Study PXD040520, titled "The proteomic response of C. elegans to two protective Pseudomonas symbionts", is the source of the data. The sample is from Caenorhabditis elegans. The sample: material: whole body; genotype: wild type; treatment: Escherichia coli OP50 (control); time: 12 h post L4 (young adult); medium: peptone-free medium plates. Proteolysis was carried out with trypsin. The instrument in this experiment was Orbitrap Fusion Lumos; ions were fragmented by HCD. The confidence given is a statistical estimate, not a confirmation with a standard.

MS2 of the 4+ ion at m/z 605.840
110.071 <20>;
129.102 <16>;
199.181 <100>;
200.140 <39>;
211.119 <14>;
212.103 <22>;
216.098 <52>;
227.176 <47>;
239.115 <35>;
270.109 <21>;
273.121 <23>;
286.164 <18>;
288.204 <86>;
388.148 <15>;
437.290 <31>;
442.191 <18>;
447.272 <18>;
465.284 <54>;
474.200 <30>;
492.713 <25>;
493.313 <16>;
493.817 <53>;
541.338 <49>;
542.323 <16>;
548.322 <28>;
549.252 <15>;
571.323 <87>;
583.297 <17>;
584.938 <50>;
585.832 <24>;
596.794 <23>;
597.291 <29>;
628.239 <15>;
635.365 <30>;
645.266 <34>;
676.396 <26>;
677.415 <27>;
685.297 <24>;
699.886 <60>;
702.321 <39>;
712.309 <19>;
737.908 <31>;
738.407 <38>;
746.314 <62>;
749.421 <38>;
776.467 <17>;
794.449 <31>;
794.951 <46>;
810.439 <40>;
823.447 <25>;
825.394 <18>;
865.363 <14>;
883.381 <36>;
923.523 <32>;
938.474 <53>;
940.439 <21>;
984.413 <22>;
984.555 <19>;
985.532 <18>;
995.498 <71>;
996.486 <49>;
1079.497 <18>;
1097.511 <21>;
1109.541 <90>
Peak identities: 288.204 -> y2 +LR, 571.323 -> y5 +PAD, 286.164 -> y5²⁺, 984.555 -> y9, 585.832 -> y11²⁺ +SV, 635.365 -> y12²⁺ +V, 699.886 -> y13²⁺ +E, 749.421 -> y14²⁺ +V, 200.140 -> b2 +AK, 541.338 -> b5 +ELV, 810.439 -> b8 +PGD, 923.523 -> b9 +L, 738.407 -> b15-H2O²⁺, 270.109 -> internal-PGD
Shortlist:
* AKELVPGDLVEVSVGDKIPADLR (0.90)
Mods: none
Chemical formula: C107H182N28O35
Theoretical neutral mass: 2419.3322 Da
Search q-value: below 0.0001
Protein's organism: Caenorhabditis elegans
Order not fixed by the main ion series: A1-K2, E3-V5, P6-D8, S13-V14, G15-I18, P19-D21, L22-R23